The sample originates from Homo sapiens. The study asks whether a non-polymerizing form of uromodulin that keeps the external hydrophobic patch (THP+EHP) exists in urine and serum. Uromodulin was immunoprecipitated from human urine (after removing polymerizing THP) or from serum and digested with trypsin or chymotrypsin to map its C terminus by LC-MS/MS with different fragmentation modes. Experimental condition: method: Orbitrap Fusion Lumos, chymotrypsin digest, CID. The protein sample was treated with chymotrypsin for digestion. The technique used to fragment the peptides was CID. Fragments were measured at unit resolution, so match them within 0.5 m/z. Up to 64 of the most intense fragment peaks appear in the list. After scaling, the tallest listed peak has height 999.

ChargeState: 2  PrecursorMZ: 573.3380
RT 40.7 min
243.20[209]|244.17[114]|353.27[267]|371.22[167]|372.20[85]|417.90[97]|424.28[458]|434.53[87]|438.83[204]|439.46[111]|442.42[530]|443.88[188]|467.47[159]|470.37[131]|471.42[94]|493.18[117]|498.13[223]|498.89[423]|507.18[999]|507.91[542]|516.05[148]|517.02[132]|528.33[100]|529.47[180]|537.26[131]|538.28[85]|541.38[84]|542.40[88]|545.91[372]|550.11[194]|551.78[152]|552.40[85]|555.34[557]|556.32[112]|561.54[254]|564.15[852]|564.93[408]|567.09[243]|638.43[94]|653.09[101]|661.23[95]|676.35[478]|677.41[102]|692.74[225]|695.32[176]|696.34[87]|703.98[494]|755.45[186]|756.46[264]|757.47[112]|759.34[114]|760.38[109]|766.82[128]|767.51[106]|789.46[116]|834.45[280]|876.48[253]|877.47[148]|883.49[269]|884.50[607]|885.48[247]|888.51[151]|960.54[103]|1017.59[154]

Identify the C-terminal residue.
Tyrosine (Y).

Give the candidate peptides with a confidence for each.
KEVLPAIRGY [0.99]

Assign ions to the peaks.
564.15 parent-H2O++ | 507.91 y4+ | 676.35 y6+ | 567.09 b5+ | 550.11 b5-NH3+ | 888.51 y8+ | 789.46 y7+ | 677.41 y6+ isotope

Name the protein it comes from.
Sulfhydryl oxidase 1 (QSOX1, O00391), residues 433 to 442.

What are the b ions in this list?
b5.

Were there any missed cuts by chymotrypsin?
No site was missed.